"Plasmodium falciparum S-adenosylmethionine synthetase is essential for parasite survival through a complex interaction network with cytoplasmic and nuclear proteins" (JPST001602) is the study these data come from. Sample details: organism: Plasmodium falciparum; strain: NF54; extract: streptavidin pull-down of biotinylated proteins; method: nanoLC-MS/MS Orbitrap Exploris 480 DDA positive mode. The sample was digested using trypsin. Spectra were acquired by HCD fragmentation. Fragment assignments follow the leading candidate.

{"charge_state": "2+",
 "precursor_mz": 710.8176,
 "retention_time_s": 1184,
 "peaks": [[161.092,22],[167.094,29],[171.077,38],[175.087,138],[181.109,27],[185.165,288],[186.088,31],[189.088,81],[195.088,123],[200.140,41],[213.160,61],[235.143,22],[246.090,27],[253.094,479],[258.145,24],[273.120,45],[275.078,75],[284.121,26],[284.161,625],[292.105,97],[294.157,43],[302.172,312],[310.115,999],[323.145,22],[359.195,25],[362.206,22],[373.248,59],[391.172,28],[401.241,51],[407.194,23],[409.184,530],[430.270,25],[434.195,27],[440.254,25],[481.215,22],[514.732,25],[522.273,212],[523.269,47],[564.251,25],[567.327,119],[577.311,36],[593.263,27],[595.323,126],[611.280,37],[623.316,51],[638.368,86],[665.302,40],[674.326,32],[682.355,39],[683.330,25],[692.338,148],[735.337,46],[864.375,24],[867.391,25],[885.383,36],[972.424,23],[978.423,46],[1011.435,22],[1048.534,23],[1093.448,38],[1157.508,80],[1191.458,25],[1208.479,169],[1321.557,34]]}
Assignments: {"407.194": "y3 +MEK", "735.337": "y6 +NVD", "864.375": "y7 +E", "978.423": "y8 +N", "1093.448": "y9 +D", "1208.479": "y10 +D", "1321.557": "y11 +L", "213.160": "b2 +VL", "258.145": "y2-H2O", "1191.458": "y10-NH3", "185.165": "a2"}
Suggested sequence: VLDDNENVDMEK (confidence 90%)
Theoretical neutral mass: 1419.6188 Da